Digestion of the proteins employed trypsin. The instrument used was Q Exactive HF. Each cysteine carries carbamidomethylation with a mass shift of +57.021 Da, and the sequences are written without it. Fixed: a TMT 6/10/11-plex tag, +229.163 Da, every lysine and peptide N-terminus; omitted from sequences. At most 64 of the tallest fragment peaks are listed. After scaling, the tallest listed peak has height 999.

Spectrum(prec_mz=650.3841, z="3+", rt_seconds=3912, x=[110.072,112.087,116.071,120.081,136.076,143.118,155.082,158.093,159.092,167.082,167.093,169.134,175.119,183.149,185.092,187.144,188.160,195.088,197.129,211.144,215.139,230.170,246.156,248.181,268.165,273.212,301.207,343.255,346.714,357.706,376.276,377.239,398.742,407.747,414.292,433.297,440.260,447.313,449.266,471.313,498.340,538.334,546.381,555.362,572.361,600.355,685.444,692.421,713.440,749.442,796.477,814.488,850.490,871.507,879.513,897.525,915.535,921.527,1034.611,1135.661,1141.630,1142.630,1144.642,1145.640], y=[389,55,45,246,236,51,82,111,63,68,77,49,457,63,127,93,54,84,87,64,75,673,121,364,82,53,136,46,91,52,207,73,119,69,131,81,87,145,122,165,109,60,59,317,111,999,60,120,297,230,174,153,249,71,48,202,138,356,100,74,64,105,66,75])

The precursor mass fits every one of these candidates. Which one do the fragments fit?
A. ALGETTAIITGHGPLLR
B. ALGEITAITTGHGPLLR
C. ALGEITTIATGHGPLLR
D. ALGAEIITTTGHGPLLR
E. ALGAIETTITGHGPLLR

C fits best.

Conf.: 99%
Labelled peaks:
y1 175.119
y4 498.340
y5 555.362
y6 692.421
y6²⁺ 346.714
y7 749.442
y8 850.490
y9 921.527
y10 1034.611
y11 1135.661
b1 301.207
b2 414.292
b3 471.313
b4 600.355
b5 713.440
b6 814.488
b7 915.535
y1-NH3 158.093
y5-NH3 538.334
b6-H2O 796.477
b7-H2O 897.525
a1 273.212
a4 572.361
a5 685.444
internal GP 155.082
internal GH-CO 167.093
internal PL-CO 183.149
internal IT-CO 187.144
internal GH 195.088
internal IT-H2O 197.129
internal PL 211.144
internal IT 215.139
internal GPL 268.165
immonium H 110.072
immonium R-NH3 112.087
whole tag 230.170